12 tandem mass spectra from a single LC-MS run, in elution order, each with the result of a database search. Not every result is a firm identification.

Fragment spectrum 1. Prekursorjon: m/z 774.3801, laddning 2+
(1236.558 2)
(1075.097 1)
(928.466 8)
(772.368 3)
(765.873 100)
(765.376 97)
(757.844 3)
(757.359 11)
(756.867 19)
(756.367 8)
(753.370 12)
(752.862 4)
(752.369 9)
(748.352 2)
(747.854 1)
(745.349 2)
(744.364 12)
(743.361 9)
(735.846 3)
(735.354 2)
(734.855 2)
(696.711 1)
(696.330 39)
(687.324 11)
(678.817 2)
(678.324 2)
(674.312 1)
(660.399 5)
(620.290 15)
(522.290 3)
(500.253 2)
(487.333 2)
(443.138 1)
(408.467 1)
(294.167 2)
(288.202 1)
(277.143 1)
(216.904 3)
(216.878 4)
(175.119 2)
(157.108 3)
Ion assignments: y1 +R (175.119), y4 +HTS (500.253), y7 +TGN (772.368), y8 +R (928.466), y13(2+) (696.330), b2 +RH (294.167), b6 (620.290), b13(2+) (687.324), y1-H2O (157.108), b2-NH3 (277.143), b13-H2O(2+) (678.324), b13-NH3(2+) (678.817), p-H2O(2+) (765.376), p-NH3(2+) (765.873)
Call: RHPGGDRTGNHTSR
Est. probability: 0.90
Chemical formula: C60H98N28O21 | Bonds covered: 6 of 13 | Residues the ladder does not order: P3-D6, T8-N10, H11-S13

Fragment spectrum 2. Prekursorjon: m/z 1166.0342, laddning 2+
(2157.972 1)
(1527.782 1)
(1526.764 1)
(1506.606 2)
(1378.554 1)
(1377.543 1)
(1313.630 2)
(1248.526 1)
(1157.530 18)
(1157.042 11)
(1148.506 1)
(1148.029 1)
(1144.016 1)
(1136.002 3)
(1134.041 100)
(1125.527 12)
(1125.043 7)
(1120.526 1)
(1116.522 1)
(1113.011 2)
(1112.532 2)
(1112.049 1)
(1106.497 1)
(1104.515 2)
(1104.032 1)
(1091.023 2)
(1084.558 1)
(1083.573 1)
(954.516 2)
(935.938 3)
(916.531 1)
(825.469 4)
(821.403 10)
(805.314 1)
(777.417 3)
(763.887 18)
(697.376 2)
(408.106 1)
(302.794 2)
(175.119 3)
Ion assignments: y1 +R (175.119), y6 (697.376), y7 +K (825.469), y8 +E (954.516), y9 +E (1083.573), y11 +TE (1313.630), y13 +GR (1526.764), y13(2+) (763.887), y14(2+) +D (821.403), y16(2+) +ND (935.938), b7 (805.314), b11 (1248.526), b12 +E (1377.543), b13 +E (1506.606), p-CH4SO(2+) (1134.041), p-H2O(2+) (1157.042), p-NH3(2+) (1157.530), b12 isotope (1378.554)
Call: IAM[Oxidation]ENDDGRTEEEKHSAVQR
Est. probability: 0.90
Chemical formula: C92H151N31O38S | Bonds covered: 9 of 19 | Residues the ladder does not order: I1-E4, N5-D6, G8-R9, T10-E11, H15-Q19

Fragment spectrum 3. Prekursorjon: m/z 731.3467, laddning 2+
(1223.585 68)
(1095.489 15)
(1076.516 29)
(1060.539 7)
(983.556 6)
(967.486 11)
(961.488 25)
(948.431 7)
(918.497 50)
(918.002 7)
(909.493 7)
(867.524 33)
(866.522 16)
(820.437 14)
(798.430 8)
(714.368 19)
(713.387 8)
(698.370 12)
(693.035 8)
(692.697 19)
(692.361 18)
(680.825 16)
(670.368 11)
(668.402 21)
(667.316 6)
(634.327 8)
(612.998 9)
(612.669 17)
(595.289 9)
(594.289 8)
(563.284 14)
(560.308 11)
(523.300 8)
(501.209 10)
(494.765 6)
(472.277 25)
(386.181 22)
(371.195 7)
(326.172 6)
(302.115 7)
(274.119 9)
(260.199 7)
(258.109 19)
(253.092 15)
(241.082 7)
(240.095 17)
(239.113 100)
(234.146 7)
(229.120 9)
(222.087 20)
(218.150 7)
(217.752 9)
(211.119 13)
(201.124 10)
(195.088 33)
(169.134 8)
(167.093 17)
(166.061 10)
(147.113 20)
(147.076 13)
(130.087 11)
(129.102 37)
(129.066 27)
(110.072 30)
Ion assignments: y1 +K (147.113), y4 +GYR (523.300), y5 +F (670.368), y6 +Q (798.430), y7 +Y (961.488), y8 +D (1076.516), y9 +F (1223.585), y10(2+) +H (680.825), b2 +TH (239.113), b3 +F (386.181), b4 +D (501.209), y1-H2O (129.102), y1-NH3 (130.087), a2 (211.119), imm(H) (110.072)
Call: THFDYQFGYRK
Est. probability: 0.99
Chemical formula: C69H92N18O18 | Bonds covered: 8 of 10 | Residues the ladder does not order: G8-R10

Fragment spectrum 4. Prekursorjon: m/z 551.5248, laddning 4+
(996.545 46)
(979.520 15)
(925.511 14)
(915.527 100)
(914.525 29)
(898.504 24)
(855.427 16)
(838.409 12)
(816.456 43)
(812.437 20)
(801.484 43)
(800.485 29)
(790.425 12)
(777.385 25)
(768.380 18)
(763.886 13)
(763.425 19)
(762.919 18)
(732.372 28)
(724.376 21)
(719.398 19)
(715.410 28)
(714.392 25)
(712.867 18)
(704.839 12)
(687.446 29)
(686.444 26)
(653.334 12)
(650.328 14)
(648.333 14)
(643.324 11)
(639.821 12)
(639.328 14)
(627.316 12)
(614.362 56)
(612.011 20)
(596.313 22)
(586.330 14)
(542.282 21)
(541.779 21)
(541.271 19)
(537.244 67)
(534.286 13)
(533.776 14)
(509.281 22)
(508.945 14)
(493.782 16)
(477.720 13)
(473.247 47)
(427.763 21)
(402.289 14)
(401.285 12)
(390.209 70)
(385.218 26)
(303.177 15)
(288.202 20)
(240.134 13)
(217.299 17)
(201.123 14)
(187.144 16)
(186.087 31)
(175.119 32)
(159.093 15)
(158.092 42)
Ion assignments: y1 +R (175.119), y3 +GA (303.177), y4 +S (390.209), y5 +M[Oxidation] (537.244), y6 +I (650.328), b3 +IRD (385.218), b5 +PN (596.313), b6 +Q (724.376), b8 +GG (838.409), b10(2+) +KD (541.271), b12(2+) +IT (648.333), b13(2+) +E (712.867), b14(2+) +E (777.385), y1-NH3 (158.092), y5-CH4SO (473.247), y6-CH4SO (586.330), b12-H2O(2+) (639.328), b12-NH3(2+) (639.821), b14-H2O(2+) (768.380)
Call: IRDPNQGGKDITEEIM[Oxidation]SGAR
Est. probability: 0.99
Chemical formula: C89H151N29O34S | Bonds covered: 12 of 19 | Residues the ladder does not order: I1-D3, P4-N5, K9-D10, I11-T12, G18-A19

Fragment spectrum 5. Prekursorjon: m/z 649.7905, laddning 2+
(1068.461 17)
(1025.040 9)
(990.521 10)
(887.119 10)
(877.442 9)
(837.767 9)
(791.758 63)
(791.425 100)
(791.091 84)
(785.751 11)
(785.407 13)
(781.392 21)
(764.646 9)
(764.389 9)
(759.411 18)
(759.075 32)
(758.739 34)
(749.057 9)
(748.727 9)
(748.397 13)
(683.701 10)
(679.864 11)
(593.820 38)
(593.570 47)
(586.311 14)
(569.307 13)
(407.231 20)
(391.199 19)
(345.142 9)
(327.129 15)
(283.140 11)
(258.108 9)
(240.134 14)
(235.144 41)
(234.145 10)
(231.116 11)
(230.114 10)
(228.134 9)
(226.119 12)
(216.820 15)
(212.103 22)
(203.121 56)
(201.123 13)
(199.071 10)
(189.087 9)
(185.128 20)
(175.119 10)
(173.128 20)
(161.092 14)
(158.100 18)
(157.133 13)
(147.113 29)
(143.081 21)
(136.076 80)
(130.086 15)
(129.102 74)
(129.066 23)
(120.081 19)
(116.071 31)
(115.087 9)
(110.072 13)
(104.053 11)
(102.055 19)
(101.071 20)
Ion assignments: y1 +K (147.113), y3 +PY (407.231), y6 +PYN (781.392), y6(2+) (391.199), y9 +GDD (1068.461), b2 +MV (231.116), y1-H2O (129.102), y1-NH3 (130.086), a2 (203.121), imm(M) (104.053), imm(Y) (136.076)
Call: MVGDDPYNPYK
Est. probability: 0.90
Chemical formula: C58H83N13O19S | Bonds covered: 4 of 10 | Residues the ladder does not order: M1-V2, G3-D5, P6-N8, P9-Y10

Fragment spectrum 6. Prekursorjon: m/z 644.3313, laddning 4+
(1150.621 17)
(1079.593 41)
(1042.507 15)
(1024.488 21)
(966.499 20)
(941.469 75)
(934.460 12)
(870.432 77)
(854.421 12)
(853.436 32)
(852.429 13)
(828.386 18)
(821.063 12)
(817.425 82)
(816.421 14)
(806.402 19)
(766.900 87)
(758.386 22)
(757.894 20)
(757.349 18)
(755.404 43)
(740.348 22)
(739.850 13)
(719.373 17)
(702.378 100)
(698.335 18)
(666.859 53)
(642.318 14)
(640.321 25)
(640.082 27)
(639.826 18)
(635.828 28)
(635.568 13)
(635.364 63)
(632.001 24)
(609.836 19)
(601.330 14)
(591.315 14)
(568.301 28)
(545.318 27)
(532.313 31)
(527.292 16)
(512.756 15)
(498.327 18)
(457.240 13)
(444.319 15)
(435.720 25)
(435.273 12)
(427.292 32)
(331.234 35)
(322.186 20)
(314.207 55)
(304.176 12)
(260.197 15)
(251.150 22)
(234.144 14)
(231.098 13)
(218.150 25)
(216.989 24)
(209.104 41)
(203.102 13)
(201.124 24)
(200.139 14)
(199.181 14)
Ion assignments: y2 +LK (260.197), y10(2+) (545.318), y11(2+) +E (609.836), y12(2+) +N (666.859), y13(2+) +A (702.378), y14(2+) +E (766.900), y15(2+) +T (817.425), b4 (527.292), b6 +LD (755.404), b7 +D (870.432), b7(2+) (435.720), b8 +A (941.469), b9 +T (1042.507), b15(2+) (828.386), y11-NH3(2+) (601.330), y14-H2O(2+) (757.894), y14-NH3(2+) (758.386), b7-H2O (852.429), b9-H2O(2+) (512.756), p-H2O(4+) (639.826), p-NH3(4+) (640.082), int(LS) (201.124), int(TE-CO) (203.102), int(TE) (231.098)
Call: LQRELDDATEANEGLSREVSTLK
Est. probability: 0.99
Chemical formula: C106H180N32O42 | Bonds covered: 11 of 22 | Residues the ladder does not order: L1-E4, L5-D6, G14-L15, S16-T21, L22-K23
Probable second peptide in the scan: HALIIYDDLSK, 2+, precursor 644.35. Ions: b2 (209.104), y2 (234.144), b3 (322.186), b4 (435.273), y6 (740.348), y9 (1079.593)

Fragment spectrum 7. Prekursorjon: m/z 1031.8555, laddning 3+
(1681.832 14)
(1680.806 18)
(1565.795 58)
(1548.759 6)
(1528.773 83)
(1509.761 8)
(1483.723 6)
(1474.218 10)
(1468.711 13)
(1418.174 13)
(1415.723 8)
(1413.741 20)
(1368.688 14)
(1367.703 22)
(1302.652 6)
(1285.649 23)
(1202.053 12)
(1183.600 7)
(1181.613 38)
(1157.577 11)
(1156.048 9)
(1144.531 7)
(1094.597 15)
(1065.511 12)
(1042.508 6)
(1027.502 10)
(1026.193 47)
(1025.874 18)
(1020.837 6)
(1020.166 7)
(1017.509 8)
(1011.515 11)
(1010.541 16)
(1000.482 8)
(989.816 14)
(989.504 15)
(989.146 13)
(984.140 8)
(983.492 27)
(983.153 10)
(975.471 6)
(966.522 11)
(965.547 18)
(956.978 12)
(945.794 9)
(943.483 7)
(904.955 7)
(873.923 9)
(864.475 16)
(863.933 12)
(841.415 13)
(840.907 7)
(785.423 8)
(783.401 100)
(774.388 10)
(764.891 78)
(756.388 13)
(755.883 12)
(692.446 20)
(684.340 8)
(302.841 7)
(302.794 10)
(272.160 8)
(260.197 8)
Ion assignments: y2 +LK (260.197), y5 +RYL (692.446), y8 +TGD (965.547), y9 +E (1094.597), y10 +S (1181.613), y11 +W (1367.703), y11(2+) (684.340), y13 +PT (1565.795), y13(2+) (783.401), y14 +D (1680.806), y14(2+) (840.907), y15(2+) +K (904.955), y17(2+) +FQ (1042.508), b3 +LGT (272.160), b9 (1010.541), b10 +F (1157.577), b11 +Q (1285.649), b12 +K (1413.741), b13 +D (1528.773), b13(2+) (764.891), b15(2+) +PT (863.933), b16(2+) +W (956.978), b17(2+) +S (1000.482), b25(2+) (1474.218), y13-NH3 (1548.759), y13-H2O(2+) (774.388), b13-H2O(2+) (755.883), b13-NH3(2+) (756.388), p-H2O(3+) (1025.874), p-NH3(3+) (1026.193), y14(2+) isotope (841.415)
Call: LGTINERPEFQKDPTWSETGDRYLLK
Est. probability: 0.99
Chemical formula: C138H213N37O44 | Bonds covered: 13 of 25 | Residues the ladder does not order: L1-T3, I4-E9, P14-T15, T19-D21, R22-L24

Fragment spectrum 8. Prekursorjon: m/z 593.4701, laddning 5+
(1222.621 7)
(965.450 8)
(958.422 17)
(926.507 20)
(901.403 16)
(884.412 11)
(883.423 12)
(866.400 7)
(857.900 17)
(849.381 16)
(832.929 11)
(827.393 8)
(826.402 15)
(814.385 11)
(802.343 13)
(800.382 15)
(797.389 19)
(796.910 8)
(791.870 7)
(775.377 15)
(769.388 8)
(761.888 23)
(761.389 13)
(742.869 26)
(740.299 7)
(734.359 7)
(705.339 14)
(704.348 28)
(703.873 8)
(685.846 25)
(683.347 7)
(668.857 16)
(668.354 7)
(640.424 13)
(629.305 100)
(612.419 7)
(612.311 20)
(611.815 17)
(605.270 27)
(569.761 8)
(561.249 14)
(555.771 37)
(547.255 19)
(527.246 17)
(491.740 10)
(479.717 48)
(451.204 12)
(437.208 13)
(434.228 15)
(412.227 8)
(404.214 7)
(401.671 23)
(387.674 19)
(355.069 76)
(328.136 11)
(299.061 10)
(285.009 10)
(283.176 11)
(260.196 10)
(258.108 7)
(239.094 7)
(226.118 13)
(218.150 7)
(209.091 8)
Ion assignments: y6(2+) (434.228), y7(2+) +D (491.740), y8(2+) +Q (555.771), y9(2+) +F (629.305), y10(2+) +L (685.846), y11(2+) +N (742.869), y12(2+) +D (800.382), y13(2+) +D (857.900), b5(2+) (328.136), b6 +F (802.343), b6(2+) (401.671), b7 +V (901.403), b7(2+) (451.204), b8 +G (958.422), b8(2+) (479.717), b9(2+) +Y (561.249), b12(2+) +QDD (740.299), y7-NH3 (965.450), y8-NH3(2+) (547.255), y11-NH3(2+) (734.359), y12-NH3(2+) (791.870), y13-NH3(2+) (849.381)
Call: HHHENFVGYQDDNLFQDEMRYLR
Est. probability: 0.99
Chemical formula: C130H183N39O40S | Bonds covered: 13 of 22 | Residues the ladder does not order: H1-N5, E18-R23

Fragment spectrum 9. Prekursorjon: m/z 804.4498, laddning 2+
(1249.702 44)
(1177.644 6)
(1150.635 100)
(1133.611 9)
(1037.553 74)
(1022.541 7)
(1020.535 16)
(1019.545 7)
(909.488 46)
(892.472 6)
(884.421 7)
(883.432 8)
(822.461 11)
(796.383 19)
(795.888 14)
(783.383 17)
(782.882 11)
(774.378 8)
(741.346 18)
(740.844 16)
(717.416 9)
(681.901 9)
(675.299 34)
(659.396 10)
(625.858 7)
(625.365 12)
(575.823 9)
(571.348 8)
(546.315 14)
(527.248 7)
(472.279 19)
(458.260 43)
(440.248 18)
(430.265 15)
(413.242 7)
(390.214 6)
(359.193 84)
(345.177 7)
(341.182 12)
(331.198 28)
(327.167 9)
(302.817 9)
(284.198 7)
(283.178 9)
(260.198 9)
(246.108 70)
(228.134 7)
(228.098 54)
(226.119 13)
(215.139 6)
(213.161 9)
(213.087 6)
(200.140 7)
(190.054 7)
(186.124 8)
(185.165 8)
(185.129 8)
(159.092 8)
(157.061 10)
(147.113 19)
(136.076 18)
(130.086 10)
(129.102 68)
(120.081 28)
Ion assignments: y1 +K (147.113), y3 +GW (390.214), y4 +R (546.315), y5 +I (659.396), y6 +Y (822.461), y7 +S (909.488), y8 +Q (1037.553), y9 +I (1150.635), y9(2+) (575.823), y10 +V (1249.702), y11(2+) +L (681.901), y12(2+) +A (717.416), b3 +SSA (246.108), b4 +L (359.193), b5 +V (458.260), b6 +I (571.348), y1-H2O (129.102), y1-NH3 (130.086), y7-NH3 (892.472), y8-H2O (1019.545), y9-NH3 (1133.611), b2-H2O (157.061), b3-H2O (228.098), b4-H2O (341.182), b5-H2O (440.248), a4 (331.198), a5 (430.265), int(AL) (185.129), int(LV-CO) (185.165), int(LV) (213.161), int(ALV) (284.198), imm(Y) (136.076), imm(W) (159.092)
Call: SSALVIQSYIRGWK
Est. probability: 0.99
Chemical formula: C74H118N20O20 | Bonds covered: 11 of 13 | Residues the ladder does not order: G12-W13

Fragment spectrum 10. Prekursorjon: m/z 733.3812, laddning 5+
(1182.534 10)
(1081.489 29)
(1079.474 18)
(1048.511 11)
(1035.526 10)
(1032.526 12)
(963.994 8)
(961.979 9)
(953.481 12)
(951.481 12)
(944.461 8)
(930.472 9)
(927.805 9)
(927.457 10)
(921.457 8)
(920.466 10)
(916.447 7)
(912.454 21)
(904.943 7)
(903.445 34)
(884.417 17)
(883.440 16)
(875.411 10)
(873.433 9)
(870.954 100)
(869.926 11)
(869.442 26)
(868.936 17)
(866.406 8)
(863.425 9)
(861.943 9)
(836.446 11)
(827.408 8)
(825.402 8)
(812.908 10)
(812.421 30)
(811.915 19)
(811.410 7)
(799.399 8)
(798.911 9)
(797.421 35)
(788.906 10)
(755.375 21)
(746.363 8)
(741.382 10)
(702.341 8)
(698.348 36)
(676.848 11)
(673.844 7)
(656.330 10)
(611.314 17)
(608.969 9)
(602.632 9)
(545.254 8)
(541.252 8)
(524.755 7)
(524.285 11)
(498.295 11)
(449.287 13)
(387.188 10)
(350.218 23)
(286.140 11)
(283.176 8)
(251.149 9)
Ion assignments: y4 (524.285), y5 +S (611.314), y6 +S (698.348), y12(2+) (676.848), y14(2+) +QL (797.421), y15(2+) +F (870.954), y17(2+) +SV (963.994), y28(3+) (1032.526), b13(2+) (673.844), b14(2+) +Y (755.375), b15(2+) +L (811.915), b16(2+) +N (868.936), b17(2+) +S (912.454), b18(2+) +V (961.979), b19(2+) +F (1035.526), b25(3+) (927.805), b26(3+) +A (951.481), y14-NH3(2+) (788.906), y15-H2O(2+) (861.943), b14-H2O(2+) (746.363), b17-H2O(2+) (903.445), b18-NH3(2+) (953.481), int(LH) (251.149), b15(2+) isotope (812.421), b16(2+) isotope (869.442)
Call: GRPEQLGSPLHSSYLNSVFQLQRGEALSSSVYR
Est. probability: 0.90
Chemical formula: C160H252N48O51 | Bonds covered: 14 of 32 | Residues the ladder does not order: G1-Q5, L6-S13, Q20-L21, Q22-E25, S30-R33

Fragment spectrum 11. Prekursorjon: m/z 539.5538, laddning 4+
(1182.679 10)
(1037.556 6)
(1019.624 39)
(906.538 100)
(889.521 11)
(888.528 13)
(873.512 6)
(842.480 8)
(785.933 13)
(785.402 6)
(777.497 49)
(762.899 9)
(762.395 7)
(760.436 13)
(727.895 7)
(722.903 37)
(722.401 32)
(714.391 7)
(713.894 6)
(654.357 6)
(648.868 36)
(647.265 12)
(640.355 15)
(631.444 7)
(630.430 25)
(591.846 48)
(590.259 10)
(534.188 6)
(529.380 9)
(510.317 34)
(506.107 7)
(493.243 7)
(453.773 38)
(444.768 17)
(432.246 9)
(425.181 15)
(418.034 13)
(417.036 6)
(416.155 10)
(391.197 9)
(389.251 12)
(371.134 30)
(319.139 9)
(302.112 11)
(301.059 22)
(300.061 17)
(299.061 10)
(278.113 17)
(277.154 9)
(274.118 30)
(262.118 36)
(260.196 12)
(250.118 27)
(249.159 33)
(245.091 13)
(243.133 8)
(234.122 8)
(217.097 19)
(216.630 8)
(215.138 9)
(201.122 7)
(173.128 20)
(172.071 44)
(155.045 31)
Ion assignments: y4 (432.246), y4(2+) (216.630), y13(2+) (785.933), y14(2+) +L (842.480), b2 +TV (201.122), a2 (173.128)
Call: TVAAELAIFRVFNKYPTSK
Est. probability: 0.60
Runners-up: something else (0.40)
Probable second peptide in the scan: GNFNYIEFTRILK, 3+, precursor 538.96. Ions: b2 (172.071), y2 (260.196), b3 (319.139), y4 (529.380), y5 (630.430), y6 (777.497), y7 (906.538), y8 (1019.624), y9 (1182.679)

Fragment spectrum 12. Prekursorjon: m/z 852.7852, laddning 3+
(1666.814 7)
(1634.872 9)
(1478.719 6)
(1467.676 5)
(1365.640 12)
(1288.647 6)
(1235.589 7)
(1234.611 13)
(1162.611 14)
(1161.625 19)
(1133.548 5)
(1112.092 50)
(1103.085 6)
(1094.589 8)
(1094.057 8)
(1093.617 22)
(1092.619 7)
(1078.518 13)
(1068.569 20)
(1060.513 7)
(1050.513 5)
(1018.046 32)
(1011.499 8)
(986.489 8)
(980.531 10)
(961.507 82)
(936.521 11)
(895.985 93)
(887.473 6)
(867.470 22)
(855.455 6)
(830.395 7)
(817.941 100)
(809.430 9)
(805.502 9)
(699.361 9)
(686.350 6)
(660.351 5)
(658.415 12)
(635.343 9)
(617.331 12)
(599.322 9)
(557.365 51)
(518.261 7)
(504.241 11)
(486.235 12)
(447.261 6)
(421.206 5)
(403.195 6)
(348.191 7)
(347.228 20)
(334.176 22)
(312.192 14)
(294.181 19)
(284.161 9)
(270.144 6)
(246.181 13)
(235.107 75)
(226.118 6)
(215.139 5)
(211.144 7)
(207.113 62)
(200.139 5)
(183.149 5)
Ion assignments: y2 +VK (246.181), y3 +T (347.228), y5 +PL (557.365), y6 +T (658.415), y8 +MF (936.521), y10 +GV (1092.619), y15 (1634.872), y15(2+) (817.941), y16(2+) +V (867.470), y17(2+) +G (895.985), y18(2+) +M (961.507), y19(2+) +L (1018.046), y20(2+) +T (1068.569), y21(2+) +S (1112.092), y22(2+) +V (1161.625), b2 +AY (235.107), b3 +V (334.176), b4 +S (421.206), b6 +TL (635.343), y15-NH3(2+) (809.430), y17-NH3(2+) (887.473), y21-H2O(2+) (1103.085), b4-H2O (403.195), b5-H2O (504.241), b6-H2O (617.331), a2 (207.113), int(PL-CO) (183.149), int(PL) (211.144), int(TL) (215.139), int(TPL-H2O) (294.181), int(TPL) (312.192)
Call: AYVSTLMGVPGRTMGVMFTPLTVK
Est. probability: 0.99
Chemical formula: C115H190N28O31S3 | Bonds covered: 14 of 23 | Residues the ladder does not order: A1-Y2, P10-M14, G15-V16, M17-F18, P20-L21, V23-K24

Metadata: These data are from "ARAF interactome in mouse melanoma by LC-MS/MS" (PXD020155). In terms of species, the sample is from Mus musculus. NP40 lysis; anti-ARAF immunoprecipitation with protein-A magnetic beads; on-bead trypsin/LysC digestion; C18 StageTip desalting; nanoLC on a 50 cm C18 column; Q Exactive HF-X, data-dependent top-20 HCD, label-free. Conditions of this sample: strain: NRAS-mutated mouse melanoma cells; material: cultured melanoma cells; medium: HAM F-12 with 10% fetal bovine serum; extract: anti-ARAF immunoprecipitation, on-bead tryptic digest. Enzyme used for proteolysis: trypsin. The spectra come from Q Exactive HF-X, and fragmentation was by HCD.